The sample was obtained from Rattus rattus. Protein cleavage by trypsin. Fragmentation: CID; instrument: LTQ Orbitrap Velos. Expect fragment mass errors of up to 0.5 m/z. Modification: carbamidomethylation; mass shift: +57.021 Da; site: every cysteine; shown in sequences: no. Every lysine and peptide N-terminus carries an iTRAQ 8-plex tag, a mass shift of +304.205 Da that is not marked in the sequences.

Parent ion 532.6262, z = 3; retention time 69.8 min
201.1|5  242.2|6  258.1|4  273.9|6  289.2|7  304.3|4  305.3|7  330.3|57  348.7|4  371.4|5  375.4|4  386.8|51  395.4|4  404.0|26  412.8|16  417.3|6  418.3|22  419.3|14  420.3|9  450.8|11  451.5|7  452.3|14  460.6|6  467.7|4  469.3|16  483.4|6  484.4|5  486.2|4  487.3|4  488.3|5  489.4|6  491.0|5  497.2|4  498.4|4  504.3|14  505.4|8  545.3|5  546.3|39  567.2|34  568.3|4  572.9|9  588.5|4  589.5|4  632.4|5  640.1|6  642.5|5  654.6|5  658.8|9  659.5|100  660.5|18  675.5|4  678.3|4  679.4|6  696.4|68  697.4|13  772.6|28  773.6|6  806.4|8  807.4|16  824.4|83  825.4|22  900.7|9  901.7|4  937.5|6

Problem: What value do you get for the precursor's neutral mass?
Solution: Applying (m/z − 1.00728) × 3 yields 1594.857 Da.

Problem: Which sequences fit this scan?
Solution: LQLLQEDYNR (confidence 99%)

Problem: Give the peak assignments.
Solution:
* 289.2 = y2+
* 330.3 = b3++
* 348.7 = y5++
* 386.8 = b4++
* 404.0 = y6-H2O++
* 412.8 = y6++
* 418.3 = b1+
* 450.8 = b5++
* 452.3 = y3+
* 469.3 = y7++
* 546.3 = b2+
* 567.2 = y4+
* 568.3 = y4+ M+1
* 572.9 = b7++
* 642.5 = b3-NH3+
* 659.5 = b3+
* 660.5 = b3+ M+1
* 696.4 = y5+
* 697.4 = y5+ M+1
* 772.6 = b4+
* 773.6 = b4+ M+1
* 806.4 = y6-H2O+
* 807.4 = y6-NH3+
* 824.4 = y6+
* 825.4 = y6+ M+1
* 900.7 = b5+
* 901.7 = b5+ M+1
* 937.5 = y7+

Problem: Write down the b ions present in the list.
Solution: b1, b2, b3, b4, b5 and b7.

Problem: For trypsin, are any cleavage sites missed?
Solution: No, none.